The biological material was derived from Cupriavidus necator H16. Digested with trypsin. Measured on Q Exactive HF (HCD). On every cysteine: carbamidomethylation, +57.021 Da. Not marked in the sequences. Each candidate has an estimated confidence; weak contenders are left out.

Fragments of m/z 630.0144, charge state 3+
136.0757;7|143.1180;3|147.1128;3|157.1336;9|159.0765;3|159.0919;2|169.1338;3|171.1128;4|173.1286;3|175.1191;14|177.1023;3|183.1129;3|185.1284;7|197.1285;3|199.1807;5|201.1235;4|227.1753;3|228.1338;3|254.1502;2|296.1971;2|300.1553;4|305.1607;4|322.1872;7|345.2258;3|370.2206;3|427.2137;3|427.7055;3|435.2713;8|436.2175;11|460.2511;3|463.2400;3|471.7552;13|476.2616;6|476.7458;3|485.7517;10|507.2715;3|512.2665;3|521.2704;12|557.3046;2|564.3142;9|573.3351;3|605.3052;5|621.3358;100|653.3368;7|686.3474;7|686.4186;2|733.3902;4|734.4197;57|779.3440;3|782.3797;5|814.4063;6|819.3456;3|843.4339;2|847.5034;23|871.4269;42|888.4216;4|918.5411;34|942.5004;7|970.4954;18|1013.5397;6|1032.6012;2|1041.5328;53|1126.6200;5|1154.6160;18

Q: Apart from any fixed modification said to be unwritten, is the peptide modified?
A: No, none to report.

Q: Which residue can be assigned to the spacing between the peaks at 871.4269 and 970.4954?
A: Subtraction gives 99.0685, which matches the residue mass of valine (V) (99.0684).

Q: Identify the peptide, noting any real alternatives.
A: SAERIEQGVAILGELFR
Posterior probability: 99%

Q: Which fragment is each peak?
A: {"143.1180": "int. VA-CO", "157.1336": "int. AI-CO", "159.0765": "b2", "171.1128": "int. VA", "175.1191": "y1", "185.1284": "int. AI", "199.1807": "int. IL-CO", "227.1753": "int. IL", "228.1338": "int. GVA", "300.1553": "int. LGE", "305.1607": "y2-NH3", "322.1872": "y2", "427.2137": "b8-H2O++", "427.7055": "b8-NH3++", "435.2713": "y3", "436.2175": "b8++", "476.7458": "b9-H2O++", "485.7517": "b9++", "512.2665": "b10-H2O++", "521.2704": "b10++", "557.3046": "b5", "564.3142": "y4", "621.3358": "y5", "686.3474": "b6", "734.4197": "y6", "814.4063": "b7", "843.4339": "a8", "847.5034": "y7", "871.4269": "b8", "918.5411": "y8", "942.5004": "a9", "970.4954": "b9", "1013.5397": "a10", "1041.5328": "b10", "1126.6200": "a11", "1154.6160": "b11"}

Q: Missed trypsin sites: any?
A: Cleavage was missed after R4, for a total of 1.

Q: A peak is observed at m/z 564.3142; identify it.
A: At m/z 564.3142 the ion is y4, which denotes the last 4 residues (ELFR), charge 1+.